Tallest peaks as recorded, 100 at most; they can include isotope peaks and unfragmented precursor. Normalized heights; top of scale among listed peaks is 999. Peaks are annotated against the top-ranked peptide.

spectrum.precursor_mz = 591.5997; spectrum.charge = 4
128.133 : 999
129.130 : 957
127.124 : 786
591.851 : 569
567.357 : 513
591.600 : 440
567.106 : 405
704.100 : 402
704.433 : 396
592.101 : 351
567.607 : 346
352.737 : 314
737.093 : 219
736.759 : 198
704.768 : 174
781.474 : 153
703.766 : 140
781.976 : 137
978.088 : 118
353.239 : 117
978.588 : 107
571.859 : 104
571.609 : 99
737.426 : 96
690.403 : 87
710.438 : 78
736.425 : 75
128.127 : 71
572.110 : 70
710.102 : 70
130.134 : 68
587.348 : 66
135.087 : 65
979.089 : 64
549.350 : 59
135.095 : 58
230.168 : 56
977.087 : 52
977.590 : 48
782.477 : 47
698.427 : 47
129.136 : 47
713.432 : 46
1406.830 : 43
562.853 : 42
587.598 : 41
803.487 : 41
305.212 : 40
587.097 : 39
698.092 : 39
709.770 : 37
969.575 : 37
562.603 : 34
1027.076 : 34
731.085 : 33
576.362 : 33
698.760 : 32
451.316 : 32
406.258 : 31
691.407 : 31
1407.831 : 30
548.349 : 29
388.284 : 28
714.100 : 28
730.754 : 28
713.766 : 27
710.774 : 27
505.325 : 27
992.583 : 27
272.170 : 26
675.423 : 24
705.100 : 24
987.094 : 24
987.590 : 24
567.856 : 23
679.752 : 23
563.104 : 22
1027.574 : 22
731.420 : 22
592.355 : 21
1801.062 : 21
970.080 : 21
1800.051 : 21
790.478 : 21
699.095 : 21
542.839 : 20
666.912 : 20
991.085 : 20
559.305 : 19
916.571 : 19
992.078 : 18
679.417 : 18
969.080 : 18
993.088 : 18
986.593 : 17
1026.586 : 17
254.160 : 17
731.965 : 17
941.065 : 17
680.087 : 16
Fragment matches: 451.316 is y1+ +K[TMTpro], 352.737 is y3++ +PR, 406.258 is b1+ +[TMTpro]-T, 505.325 is b2+ +V, 576.362 is b3+ +A, 690.403 is b4+ +N, 803.487 is b5+ +L, 916.571 is b6+ +L, 675.423 is y7-H3PO4++, 731.965 is y8-H3PO4++, 781.474 is b10-H3PO4++, 567.106 is prec-H3PO4++++, 587.097 is prec-H2O++++, 587.348 is prec-NH3++++, 591.600 is prec++++, 305.212 is cleaved tag, 127.124 is tag reporter, 128.127 is tag reporter, 128.133 is tag reporter, 129.130 is tag reporter, 129.136 is tag reporter, 130.134 is tag reporter, 353.239 is y3++ isotope, 567.357 is prec-H3PO4++++ isotope, 567.607 is prec-H3PO4++++ 2nd isotope, 567.856 is prec-H3PO4++++ 3rd isotope, 587.598 is prec-NH3++++ isotope, 591.851 is prec++++ isotope, 592.101 is prec++++ 2nd isotope, 592.355 is prec++++ 3rd isotope, 691.407 is b4+ isotope, 781.976 is b10-H3PO4++ isotope, 782.477 is b10-H3PO4++ 2nd isotope
Top hit: [TMTpro]-TVANLLSGK[TMTpro]S[Phospho]PRK[TMTpro]
Conf.: 0.98
PTMs: a TMTpro tag on the N-terminus, a TMTpro tag on K9, phosphorylation on S10 and a TMTpro tag on K13 | Elemental formula: C83[13C]21H183N22[15N]6O30P | Monoisotopic mass: 2362.3919 Da | Backbone bonds with an ion: 8 of 12 | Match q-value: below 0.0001 | From protein: Treacle protein (TCOF1, Q13428) | Residues: 147-159 | Species: Homo sapiens | Precursor neutral mass: 2362.370 Da | Order not fixed by the main ion series: S7-S10, P11-R12

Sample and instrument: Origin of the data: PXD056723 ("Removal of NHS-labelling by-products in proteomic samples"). Species in the dataset: Homo sapiens and Bos taurus. Experimental condition: strain: Expi293; material: cell line tryptic peptides; treatment: pooled quench conditions; extract: phosphopeptide enriched (Zr IMAC); pooled channels: Tris, hydroxylamine, methylamine quench. Peptides were generated by digestion with trypsin. How were the spectra acquired? On Orbitrap Ascend, using HCD.